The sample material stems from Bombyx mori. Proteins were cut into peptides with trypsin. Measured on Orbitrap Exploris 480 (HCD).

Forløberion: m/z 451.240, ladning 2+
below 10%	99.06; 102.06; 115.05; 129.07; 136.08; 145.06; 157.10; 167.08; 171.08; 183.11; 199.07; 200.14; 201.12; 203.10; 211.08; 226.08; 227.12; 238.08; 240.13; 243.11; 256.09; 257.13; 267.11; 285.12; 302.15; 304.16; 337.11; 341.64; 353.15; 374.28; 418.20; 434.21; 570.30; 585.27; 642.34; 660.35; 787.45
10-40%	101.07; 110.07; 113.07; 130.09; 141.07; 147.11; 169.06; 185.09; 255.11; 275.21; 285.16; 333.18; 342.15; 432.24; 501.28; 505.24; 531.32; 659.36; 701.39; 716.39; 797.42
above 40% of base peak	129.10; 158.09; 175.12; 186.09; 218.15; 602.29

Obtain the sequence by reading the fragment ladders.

The precursor sits at m/z 451.240 with charge 2+, so the neutral mass is 900.465 Da.

y ladder (C-terminus first), start = water + proton (19.018):
y1 147.11: +128.09 = K
y2 218.15: +71.04 = A
y3 333.18: +115.03 = D
y4 432.24: +99.06 = V
y5 531.32: +99.08 = V
y6 659.36: +128.04 = Q
y7 716.39: +57.03 = G
MH+ - last y ion: 185.08 = a gap that fits A + N, or G + Q (order open)

From the N-terminus, the b series, with one proton (1.007) as its origin:
b2 186.09: +185.08 = a gap that fits A + N, or G + Q (order open)
b3 243.11: +57.02 = G

These steps get as far as (185.08 Da)GQVVDAK, leaving the gaps open.

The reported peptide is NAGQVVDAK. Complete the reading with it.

185.08 Da is NA, whose residues add up to 185.080.
Calculated mass 900.466 Da; observed 900.465 Da.

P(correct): 99%
Fragment annotation:
147.11 y1
218.15 y2
333.18 y3
432.24 y4
531.32 y5
659.36 y6
716.39 y7
186.09 b2
243.11 b3
129.10 y1-H2O
130.09 y1-NH3
200.14 y2-H2O
201.12 y2-NH3
642.34 y6-NH3
169.06 b2-NH3
226.08 b3-NH3
353.15 b4-H2O
158.09 a2
129.07 int(AG)
257.13 int(AGQ)
285.16 int(GQV)
101.07 imm Q